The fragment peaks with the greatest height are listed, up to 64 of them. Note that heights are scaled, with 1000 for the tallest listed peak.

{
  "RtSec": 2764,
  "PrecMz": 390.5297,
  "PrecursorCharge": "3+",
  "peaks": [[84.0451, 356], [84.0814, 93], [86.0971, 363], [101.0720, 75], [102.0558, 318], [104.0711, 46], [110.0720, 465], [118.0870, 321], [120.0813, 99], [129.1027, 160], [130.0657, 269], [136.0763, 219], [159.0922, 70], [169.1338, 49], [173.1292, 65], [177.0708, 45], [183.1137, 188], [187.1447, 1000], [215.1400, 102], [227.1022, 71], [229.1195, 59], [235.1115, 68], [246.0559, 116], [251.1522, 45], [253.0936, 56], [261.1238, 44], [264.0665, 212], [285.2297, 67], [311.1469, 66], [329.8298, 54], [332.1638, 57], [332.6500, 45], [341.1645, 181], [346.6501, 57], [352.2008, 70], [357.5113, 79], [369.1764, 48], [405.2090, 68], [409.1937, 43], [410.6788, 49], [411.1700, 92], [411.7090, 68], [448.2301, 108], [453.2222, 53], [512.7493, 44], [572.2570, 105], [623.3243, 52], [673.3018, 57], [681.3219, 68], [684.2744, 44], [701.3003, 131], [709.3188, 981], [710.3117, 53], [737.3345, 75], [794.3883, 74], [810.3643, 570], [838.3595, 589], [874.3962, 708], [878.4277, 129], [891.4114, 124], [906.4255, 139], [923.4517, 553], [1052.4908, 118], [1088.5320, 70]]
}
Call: TLHDRWNEV
ID confidence: secure
Modified residues: none; Elemental formula: C51H76N16O16; Intensity explained: 39%; Cleavages seen: 6 of 8; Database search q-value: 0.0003; From protein: Kinesin-like protein KIF13A (KIF13A, Q9H1H9); Position in protein: 977-985; Order not fixed by the main ion series: T1-L2, D4-R5
Peaks accounted for: 118.09 is y1 | 215.14 is b2 | 352.20 is b3 | 623.32 is b5 | 405.21 is b6²⁺ | 923.45 is b7 | 1052.49 is b8 | 229.12 is y2-H2O | 906.43 is b7-NH3 | 453.22 is b7-H2O²⁺ | 187.14 is a2 | 409.19 is internal HDR | 572.26 is internal DRWN | 84.05 is imm E-H2O | 86.10 is imm L/I | 102.06 is imm E | 110.07 is imm H | 159.09 is imm W

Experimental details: The sample is from Homo sapiens. Recorded for this sample: extract: MHC class I immunoprecipitated peptides. The workflow contained no protease digestion step. The experiment used orbitrap as its mass spectrometer.